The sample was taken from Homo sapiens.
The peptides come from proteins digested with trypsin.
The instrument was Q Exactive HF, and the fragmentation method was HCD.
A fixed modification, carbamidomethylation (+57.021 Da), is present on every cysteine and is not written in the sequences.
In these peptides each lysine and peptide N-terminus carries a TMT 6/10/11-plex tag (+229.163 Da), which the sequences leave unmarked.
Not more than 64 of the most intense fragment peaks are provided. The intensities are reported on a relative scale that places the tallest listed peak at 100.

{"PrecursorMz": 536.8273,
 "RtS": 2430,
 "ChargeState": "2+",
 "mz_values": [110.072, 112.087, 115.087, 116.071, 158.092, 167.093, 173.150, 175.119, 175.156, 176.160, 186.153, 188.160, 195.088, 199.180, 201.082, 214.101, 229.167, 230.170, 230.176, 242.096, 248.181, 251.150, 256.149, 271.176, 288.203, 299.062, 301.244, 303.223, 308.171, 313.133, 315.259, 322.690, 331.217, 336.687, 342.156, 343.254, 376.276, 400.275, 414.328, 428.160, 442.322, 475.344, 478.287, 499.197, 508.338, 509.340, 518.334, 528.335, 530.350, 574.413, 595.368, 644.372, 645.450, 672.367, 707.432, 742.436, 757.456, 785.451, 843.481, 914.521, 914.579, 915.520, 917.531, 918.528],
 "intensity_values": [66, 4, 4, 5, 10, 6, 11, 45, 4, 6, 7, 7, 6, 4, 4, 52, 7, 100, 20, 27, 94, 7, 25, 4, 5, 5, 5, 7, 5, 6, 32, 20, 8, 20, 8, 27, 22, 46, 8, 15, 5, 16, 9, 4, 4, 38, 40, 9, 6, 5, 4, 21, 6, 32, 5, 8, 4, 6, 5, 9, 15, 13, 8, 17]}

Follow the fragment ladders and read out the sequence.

For the precursor at m/z 536.8273 in charge state 2+, the neutral mass is 1071.640 Da.

Reading from the C-terminal end, the y series starts at water plus a proton (19.018):
y1 175.119: +156.101 = R
y2 288.203: +113.084 = L/I
y 595.368: +307.165 = a gap, left open
y 742.436: +147.068 = F
Last y ion to MH+: 330.21 = T with the terminal +229.16

b ions: N-terminus first, starting mass one proton (1.007):
b1 331.217: +330.210 = T with the terminal +229.16
b2 478.287: +147.070 = F
b4 672.367: +194.080 = perhaps G + H (order unknown)
b5 785.451: +113.084 = L/I
Remainder from the last b ion to MH+ minus water: 269.19 = perhaps L/I + R (order unknown)

That gives TF<gap 194.080>LLR; these steps do not settle the rest. L stands for leucine or isoleucine, which have the same mass.

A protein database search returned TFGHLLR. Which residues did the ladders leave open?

GH weighs 194.080, for the gap of 194.080.
Its calculated mass is 1071.639 Da, and the precursor gives 1071.640.

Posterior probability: 0.90
Assigned peaks: 175.119 y1; 288.203 y2; 595.368 y5; 742.436 y6; 331.217 b1; 478.287 b2; 672.367 b4; 336.687 b4++; 785.451 b5; 158.092 y1-NH3; 271.176 y2-NH3; 303.223 a1; 644.372 a4; 757.456 a5; 308.171 internal-GHL; 342.156 internal-FGH; 110.072 imm(H); 112.087 imm(R-NH3); 230.170 tag ion